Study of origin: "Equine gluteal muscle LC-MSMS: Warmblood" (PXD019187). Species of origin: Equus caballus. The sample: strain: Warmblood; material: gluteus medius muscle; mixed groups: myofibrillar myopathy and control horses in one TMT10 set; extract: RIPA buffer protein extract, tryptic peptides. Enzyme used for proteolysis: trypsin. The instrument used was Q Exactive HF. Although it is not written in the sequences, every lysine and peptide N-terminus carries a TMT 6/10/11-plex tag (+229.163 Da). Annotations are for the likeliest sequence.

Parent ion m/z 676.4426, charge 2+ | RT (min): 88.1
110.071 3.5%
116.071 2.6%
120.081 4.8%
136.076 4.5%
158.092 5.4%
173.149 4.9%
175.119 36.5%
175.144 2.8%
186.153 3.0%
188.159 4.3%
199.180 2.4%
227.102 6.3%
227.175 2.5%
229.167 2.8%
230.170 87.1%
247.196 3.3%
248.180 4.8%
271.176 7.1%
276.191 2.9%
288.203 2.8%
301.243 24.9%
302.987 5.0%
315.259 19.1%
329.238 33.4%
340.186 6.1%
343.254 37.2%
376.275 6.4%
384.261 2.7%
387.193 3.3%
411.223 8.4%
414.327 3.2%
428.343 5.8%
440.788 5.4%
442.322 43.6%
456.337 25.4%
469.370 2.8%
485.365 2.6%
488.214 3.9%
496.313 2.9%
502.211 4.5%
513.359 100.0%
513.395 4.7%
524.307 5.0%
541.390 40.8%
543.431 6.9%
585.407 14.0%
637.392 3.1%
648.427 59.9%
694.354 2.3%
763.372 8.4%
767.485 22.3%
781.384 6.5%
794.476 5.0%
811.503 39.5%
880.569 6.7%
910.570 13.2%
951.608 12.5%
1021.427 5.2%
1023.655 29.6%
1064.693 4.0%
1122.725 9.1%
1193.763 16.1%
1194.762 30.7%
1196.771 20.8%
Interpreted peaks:
y1-NH3	158.092
y1	175.119
cleaved tag	230.170
y2-NH3	271.176
y2	288.203
a1	301.243
b1	329.238
internal PEL	340.186
y3-NH3	384.261
internal PELA	411.223
a2	414.327
b2	442.322
a3	513.395
internal PELAL	524.307
b3	541.390
y5	585.407
internal PELALL	637.392
b5	767.485
y7-NH3	794.476
y7	811.503
b6	880.569
y8	910.570
b7	951.608
y9	1023.655
b8	1064.693
Peptide matches:
1. VLVPELALLR, very strong, 99%
Modified residues: only the fixed ones
Theoretical neutral mass: 1350.8802 Da
Cleavages seen: 8 of 9
Protein: Phosphoinositide phospholipase C (PLCD4, F6QD71)
Location: 731-740
Neutral mass: 1350.871 Da
Order taken from the database: P4-E5